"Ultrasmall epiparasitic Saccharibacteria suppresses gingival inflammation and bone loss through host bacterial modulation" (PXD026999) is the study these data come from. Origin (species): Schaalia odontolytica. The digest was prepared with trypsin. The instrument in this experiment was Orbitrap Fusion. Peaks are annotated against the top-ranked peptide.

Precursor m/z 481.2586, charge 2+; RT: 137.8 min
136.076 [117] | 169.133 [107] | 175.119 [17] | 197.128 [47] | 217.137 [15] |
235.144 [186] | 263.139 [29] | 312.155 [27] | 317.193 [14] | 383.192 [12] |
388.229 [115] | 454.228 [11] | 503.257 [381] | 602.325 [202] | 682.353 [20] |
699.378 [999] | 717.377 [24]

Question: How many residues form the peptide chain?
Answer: Its length is 9 residues.

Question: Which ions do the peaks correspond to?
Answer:
m/z 175.119: y1
m/z 317.193: y3
m/z 388.229: y4
m/z 503.257: y5
m/z 602.325: y6
m/z 699.378: y7
m/z 263.139: b2
m/z 682.353: y7-NH3
m/z 235.144: a2
m/z 169.133: int. VP-CO
m/z 197.128: int. VP
m/z 312.155: int. PVD
m/z 383.192: int. PVDA
m/z 454.228: int. PVDAA
m/z 136.076: imm. Y

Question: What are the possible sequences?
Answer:
- YVPVDAAAR (prob. 0.99)

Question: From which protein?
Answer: Amino acid ABC transporter substrate-binding protein (APY09_03255, A0A0V8RZA4), residues 101 to 109; the same sequence is also encoded elsewhere (other genes: 3).

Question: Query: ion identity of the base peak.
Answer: Peak at m/z 699.378, assigned y7: the last 7 residues (PVDAAAR), charge 1+.

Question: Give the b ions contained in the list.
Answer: b2.

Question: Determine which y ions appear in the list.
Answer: y1, y3, y4, y5, y6 and y7.